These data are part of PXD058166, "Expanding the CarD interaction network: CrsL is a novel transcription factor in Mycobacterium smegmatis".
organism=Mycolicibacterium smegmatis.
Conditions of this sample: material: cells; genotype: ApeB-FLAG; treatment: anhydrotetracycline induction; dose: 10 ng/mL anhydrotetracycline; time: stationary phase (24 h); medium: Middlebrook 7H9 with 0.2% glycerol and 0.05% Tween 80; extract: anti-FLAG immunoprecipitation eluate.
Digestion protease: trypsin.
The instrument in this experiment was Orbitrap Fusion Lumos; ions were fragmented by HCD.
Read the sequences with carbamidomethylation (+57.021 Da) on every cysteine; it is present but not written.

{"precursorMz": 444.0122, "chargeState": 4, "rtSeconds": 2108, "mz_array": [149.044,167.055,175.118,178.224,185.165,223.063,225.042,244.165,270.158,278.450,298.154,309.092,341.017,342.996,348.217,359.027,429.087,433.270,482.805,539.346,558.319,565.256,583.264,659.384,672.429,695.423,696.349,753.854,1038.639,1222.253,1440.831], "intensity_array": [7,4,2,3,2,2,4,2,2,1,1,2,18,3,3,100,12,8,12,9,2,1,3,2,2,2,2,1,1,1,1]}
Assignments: 175.118 y1, 695.423 y6, 348.217 y6 2+, 433.270 y8 2+, 482.805 y9 2+, 539.346 y10 2+, 583.264 b5, 696.349 b6, 565.256 b5-H2O
Putative peptide: MHSQVLIVAVPGRLPR 90%
Molecular formula: C79H137N25O19S
Precursor mass error: -2.6 ppm
Share of listed intensity explained: 20%
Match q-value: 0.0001
Observed mass: 1772.020 Da